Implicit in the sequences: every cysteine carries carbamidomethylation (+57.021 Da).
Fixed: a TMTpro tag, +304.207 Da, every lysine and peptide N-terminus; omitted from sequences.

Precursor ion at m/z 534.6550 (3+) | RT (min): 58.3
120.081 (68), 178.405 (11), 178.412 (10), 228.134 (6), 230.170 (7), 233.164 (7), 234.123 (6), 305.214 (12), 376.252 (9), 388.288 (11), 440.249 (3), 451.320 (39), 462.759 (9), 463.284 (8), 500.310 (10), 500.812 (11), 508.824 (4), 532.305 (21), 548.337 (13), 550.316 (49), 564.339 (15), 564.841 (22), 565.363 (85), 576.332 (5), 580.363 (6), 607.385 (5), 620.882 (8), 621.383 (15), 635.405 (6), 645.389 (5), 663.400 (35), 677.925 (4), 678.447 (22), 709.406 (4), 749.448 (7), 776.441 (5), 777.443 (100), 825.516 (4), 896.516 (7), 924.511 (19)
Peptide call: ASSLNFLNK (confident)
Theoretical neutral mass: 1600.9434 Da
Error: -0.1 ppm
Explained intensity: 74%
Backbone bonds with an ion: 8 of 8
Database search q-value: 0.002
Species: Homo sapiens
Order taken from the database: none
Peak assignments: 120.081 -> F immonium; 228.134 -> int. LN; 305.214 -> whole tag; 376.252 -> b1; 451.320 -> y1; 463.284 -> b2; 532.305 -> b3-18; 548.337 -> y2-17; 550.316 -> b3; 565.363 -> y2; 635.405 -> a4; 645.389 -> b4-18; 663.400 -> b4; 678.447 -> y3; 749.448 -> a5; 777.443 -> b5; 825.516 -> y4; 896.516 -> a6; 924.511 -> b6

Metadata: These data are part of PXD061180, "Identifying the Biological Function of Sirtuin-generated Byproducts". Derived from Homo sapiens. Sample conditions: strain: HCT116; material: cell lysate; extract: soluble fraction after 48-58 °C heat gradient; multiplexed treatments: water control, O-acetyl-ADP-ribose, ADP-ribose, nicotinamide, NAD, AMP (1 mM each). The protease here was trypsin. Instrument = Orbitrap Fusion Lumos; fragmentation = HCD.